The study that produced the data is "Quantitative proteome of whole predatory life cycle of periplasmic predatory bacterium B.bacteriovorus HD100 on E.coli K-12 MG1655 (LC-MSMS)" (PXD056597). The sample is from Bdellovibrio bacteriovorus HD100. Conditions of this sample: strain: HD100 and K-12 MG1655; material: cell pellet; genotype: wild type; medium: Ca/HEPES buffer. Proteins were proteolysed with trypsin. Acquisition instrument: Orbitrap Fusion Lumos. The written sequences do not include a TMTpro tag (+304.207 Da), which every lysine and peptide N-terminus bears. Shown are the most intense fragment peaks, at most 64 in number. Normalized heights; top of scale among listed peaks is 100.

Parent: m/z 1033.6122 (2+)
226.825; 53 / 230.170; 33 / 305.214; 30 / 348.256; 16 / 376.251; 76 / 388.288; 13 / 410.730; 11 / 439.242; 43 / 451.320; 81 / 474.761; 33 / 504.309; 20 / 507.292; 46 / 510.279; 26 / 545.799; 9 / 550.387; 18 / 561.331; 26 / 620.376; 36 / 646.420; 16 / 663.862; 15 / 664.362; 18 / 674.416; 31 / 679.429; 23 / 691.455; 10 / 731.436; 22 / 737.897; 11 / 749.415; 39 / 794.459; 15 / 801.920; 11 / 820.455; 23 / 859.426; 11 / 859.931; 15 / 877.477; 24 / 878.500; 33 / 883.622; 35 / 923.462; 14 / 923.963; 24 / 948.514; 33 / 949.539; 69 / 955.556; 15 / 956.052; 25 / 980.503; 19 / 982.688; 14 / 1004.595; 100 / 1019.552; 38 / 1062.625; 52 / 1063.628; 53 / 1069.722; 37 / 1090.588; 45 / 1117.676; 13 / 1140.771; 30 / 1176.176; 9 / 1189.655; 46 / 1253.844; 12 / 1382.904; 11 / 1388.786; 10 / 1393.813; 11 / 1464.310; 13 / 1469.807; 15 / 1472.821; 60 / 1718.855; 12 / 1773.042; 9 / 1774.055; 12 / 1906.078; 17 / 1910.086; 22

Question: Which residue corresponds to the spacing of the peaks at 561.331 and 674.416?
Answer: A gap of 113.085 fits leucine or isoleucine (L/I), residue mass 113.084.

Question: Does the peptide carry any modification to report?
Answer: No, none to report.

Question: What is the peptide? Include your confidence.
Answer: AQGIGFAIPIDEVK, very high

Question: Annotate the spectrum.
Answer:
305.21  tag ion
348.26  a1
376.25  b1
451.32  y1
504.31  b2
550.39  y2
561.33  b3
646.42  a4
674.42  b4
679.43  y3
731.44  b5
794.46  y4
878.50  b6
949.54  b7
1004.60  y6
1062.63  b8
1063.63  b8 13C
1117.68  y7
Probable second peptide in the scan: AMIEAGAAAVHFEDQLASVKK/3 at m/z 1033.59, with b2 507.29, b3 620.38, b4 749.42, b5 820.46, b6 877.48, y2 883.62, b7 948.51, y3 982.69, b8 1019.55, y4 1069.72, b9 1090.59, b10 1189.66, y6 1253.84, y10 1773.04, y11 1910.09